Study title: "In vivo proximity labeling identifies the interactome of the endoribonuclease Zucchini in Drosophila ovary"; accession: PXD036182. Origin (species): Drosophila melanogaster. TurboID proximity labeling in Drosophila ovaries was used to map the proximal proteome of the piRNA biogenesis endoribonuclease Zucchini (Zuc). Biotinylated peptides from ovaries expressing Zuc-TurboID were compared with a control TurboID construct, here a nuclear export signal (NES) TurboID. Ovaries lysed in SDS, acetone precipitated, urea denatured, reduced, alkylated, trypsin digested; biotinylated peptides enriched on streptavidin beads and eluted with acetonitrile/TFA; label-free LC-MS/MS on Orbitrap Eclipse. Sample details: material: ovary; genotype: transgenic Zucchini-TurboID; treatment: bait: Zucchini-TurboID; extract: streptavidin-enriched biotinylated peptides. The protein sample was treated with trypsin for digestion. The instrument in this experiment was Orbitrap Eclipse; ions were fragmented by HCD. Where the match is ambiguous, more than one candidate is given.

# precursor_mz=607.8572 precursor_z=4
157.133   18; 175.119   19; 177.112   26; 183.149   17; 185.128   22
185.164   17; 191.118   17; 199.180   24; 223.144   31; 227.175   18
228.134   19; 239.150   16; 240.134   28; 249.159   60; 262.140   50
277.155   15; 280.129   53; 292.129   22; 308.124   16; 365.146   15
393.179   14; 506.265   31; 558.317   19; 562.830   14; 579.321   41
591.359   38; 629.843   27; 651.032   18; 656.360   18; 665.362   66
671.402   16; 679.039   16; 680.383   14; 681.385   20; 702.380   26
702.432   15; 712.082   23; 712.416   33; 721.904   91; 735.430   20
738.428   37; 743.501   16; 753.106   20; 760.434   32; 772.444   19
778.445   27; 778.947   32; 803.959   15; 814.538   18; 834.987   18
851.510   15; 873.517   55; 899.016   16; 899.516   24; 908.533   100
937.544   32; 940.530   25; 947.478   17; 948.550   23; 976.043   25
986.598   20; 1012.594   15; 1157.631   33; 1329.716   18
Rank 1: IYQKVQLIIATPGRILDLMDK
Est. probability: 99%
Chemical formula: C111H190N28O30S
Calculated mass: 2427.3923 Da
Error: +3.0 ppm
Intensity explained: 51%
Cleavages seen: 14 of 20
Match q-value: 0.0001
Protein match: ATP-dependent RNA helicase me31b (me31B, P23128)
Residues: 173-193
Organism: Drosophila melanogaster
Precursor neutral mass: 2427.400 Da
Order taken from the database: P12-D17, D20-K21
Peak annotations: internal-IA-CO = 157.133, internal-IA = 185.128, internal-LI-CO = 199.180, internal-LI = 227.175, internal-VQ = 228.134, a2 = 249.159, y2 = 262.140, b2 = 277.155, internal-YQ = 292.129, y3 = 393.179, y4 = 506.265, y10²⁺ = 579.321, y11²⁺ = 629.843, y12-H2O²⁺ = 656.360, y12²⁺ = 665.362, y13²⁺ = 721.904, b6 = 760.434, y20³⁺ = 772.444, y14²⁺ = 778.445, y14²⁺ 13C = 778.947, y15²⁺ = 834.987, b7 = 873.517, y16²⁺ = 899.016, y16²⁺ 13C = 899.516, y17²⁺ = 948.550, b8 = 986.598, y18²⁺ = 1012.594, y10 = 1157.631, y12 = 1329.716